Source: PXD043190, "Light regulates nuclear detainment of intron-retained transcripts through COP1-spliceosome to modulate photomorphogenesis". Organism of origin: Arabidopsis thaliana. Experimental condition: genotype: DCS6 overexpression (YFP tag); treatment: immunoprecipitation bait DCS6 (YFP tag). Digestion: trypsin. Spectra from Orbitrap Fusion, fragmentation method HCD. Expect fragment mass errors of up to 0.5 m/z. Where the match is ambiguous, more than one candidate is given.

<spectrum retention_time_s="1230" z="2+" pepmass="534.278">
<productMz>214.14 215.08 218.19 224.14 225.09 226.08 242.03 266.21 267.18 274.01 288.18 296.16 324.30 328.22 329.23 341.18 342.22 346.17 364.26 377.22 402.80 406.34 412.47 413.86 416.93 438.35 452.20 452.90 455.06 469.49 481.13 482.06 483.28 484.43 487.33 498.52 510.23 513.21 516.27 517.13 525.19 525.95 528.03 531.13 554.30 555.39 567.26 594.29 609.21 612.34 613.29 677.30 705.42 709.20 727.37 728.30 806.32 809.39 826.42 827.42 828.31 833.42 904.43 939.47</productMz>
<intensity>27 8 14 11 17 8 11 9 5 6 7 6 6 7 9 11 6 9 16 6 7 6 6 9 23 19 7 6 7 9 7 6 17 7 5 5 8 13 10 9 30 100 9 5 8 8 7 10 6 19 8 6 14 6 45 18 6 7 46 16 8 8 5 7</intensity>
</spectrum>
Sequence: QLVDEHQAK [99%]
PTMs: none
Explained intensity: 52%
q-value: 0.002
Residues the ladder does not order: A8-K9
Interpreted peaks: a2 = 214.14 | y2 = 218.19 | b2-H2O = 224.14 | b2-NH3 = 225.09 | b2 or y4 2+ = 242.03 | b3-NH3 = 324.30 | y3-H2O = 328.22 | y3-NH3 = 329.23 | b3 = 341.18 | y3 = 346.17 | y6 2+ = 364.26 | y7 2+ = 413.86 | y4 = 483.28 | y4 iso1 = 484.43 | precursor-H2O 2+ = 525.19 | b5-H2O = 567.26 | y5-H2O = 594.29 | y5 = 612.34 | y5 iso1 = 613.29 | b6-NH3 = 705.42 | y6 = 727.37 | y6 iso1 = 728.30 | y7-NH3 = 809.39 | y7 = 826.42 | y7 iso1 = 827.42 | b7-NH3 = 833.42 | b8-NH3 = 904.43 | y8 = 939.47